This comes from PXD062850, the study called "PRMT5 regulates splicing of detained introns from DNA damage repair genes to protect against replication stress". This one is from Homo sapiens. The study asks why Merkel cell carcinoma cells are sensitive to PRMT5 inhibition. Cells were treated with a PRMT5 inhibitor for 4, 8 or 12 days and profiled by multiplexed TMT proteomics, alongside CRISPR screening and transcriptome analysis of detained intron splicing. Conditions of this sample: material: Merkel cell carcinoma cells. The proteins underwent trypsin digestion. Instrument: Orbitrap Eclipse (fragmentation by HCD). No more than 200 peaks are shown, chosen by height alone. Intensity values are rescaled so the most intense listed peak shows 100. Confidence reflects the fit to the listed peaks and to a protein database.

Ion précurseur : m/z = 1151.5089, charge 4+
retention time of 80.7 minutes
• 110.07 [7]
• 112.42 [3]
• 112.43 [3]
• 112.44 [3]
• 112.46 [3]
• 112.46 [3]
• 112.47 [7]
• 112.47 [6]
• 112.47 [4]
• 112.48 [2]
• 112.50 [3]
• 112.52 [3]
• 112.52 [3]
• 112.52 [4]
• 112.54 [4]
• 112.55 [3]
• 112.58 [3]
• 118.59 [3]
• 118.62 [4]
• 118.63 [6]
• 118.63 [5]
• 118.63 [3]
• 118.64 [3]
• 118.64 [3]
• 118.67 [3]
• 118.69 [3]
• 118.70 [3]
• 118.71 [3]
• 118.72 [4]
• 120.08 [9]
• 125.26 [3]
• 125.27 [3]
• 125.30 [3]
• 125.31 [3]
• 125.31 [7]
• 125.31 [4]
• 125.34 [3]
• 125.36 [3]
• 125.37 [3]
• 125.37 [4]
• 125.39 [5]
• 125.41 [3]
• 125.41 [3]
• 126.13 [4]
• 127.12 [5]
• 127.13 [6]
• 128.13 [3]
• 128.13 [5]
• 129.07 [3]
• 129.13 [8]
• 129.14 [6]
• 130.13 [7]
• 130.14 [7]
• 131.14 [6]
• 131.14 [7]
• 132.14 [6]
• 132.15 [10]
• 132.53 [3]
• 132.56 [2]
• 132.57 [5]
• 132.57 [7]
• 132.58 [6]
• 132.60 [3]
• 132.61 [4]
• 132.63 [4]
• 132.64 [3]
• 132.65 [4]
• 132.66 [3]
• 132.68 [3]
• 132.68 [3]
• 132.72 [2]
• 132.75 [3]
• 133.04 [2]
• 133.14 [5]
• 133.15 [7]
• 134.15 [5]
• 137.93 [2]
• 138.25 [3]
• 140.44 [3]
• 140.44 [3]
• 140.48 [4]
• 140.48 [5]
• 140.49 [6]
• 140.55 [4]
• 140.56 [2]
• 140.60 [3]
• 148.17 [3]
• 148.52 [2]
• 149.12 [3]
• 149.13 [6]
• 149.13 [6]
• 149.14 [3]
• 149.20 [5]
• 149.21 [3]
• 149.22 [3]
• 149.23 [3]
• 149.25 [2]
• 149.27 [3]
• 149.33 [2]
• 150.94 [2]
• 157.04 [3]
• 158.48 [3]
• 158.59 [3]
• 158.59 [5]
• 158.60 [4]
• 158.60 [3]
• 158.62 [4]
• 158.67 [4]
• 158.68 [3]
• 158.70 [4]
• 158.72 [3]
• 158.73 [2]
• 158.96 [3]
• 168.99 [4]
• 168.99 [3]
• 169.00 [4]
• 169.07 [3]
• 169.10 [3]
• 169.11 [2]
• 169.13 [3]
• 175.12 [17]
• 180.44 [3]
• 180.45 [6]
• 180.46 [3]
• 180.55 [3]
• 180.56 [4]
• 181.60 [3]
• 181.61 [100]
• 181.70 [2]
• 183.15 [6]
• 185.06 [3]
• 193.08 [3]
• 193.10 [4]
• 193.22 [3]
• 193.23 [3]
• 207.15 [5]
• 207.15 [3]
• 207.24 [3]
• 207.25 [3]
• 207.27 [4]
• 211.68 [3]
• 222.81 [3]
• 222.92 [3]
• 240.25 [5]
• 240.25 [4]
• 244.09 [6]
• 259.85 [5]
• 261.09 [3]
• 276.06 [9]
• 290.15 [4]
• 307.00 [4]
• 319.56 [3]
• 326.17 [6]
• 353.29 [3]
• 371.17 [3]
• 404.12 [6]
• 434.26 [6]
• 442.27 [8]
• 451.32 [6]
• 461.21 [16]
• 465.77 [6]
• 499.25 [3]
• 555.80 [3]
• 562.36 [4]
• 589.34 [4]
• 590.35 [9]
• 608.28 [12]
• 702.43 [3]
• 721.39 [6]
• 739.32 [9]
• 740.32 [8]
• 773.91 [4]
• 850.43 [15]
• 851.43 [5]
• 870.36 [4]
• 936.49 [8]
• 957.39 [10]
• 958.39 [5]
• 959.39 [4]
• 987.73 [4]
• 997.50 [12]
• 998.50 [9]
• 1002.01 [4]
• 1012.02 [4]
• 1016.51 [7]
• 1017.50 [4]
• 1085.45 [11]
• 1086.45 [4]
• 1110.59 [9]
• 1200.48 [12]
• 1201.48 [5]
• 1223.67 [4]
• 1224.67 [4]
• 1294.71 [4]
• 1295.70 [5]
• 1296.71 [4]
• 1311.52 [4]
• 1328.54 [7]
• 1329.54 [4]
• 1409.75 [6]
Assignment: [+304.2071]-EGVMEFLLANHPLDC[+57.0215]PIC[+57.0215]DQGGEC[+57.0215]DLQDQSMMFGNDR 99%
Modifications: a TMTpro tag on the N-terminus, carbamidomethylation on C15, carbamidomethylation on C18 and carbamidomethylation on C24 | Molecular formula: C185[13C]7H297N51[15N]2O66S6 | Theoretical neutral mass: 4602.0013 Da | Matched intensity: 36% | Bonds covered: 18 of 36 | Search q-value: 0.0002 | Protein: NADH-ubiquinone oxidoreductase 75 kDa subunit, mitochondrial (NDUFS1, P28331) | Residues: 114-150 | Protein's organism: Homo sapiens
Peak assignments: 110.07 H immonium | 120.08 F immonium | 126.13 reporter ion | 127.12 reporter ion | 127.13 reporter ion | 128.13 reporter ion | 128.13 reporter ion | 129.13 reporter ion | 129.14 reporter ion | 130.13 reporter ion | 130.14 reporter ion | 131.14 reporter ion | 131.14 reporter ion | 132.14 reporter ion | 132.15 reporter ion | 133.04 C(cam) immonium | 133.14 reporter ion | 133.15 reporter ion | 134.15 reporter ion | 175.12 y1 | 244.09 GGE internal | 290.15 y2 | 326.17 PLD internal | 371.17 C[+57.0215]PI internal | 404.12 C[+57.0215]DQ internal | 434.26 b1 | 461.21 y4 | 562.36 a3 | 590.35 b3 | 608.28 y5 | 721.39 b4 | 739.32 y6 | 740.32 y6 13C | 850.43 b5 | 851.43 b5 13C | 870.36 y7 | 957.39 y8 | 958.39 y8 13C | 959.39 y8 13C2 | 997.50 b6 | 998.50 b6 13C | 1085.45 y9 | 1086.45 y9 13C | 1110.59 b7 | 1200.48 y10 | 1201.48 y10 13C | 1223.67 b8 | 1224.67 b8 13C | 1294.71 b9 | 1311.52 y11-NH3 | 1328.54 y11 | 1329.54 y11 13C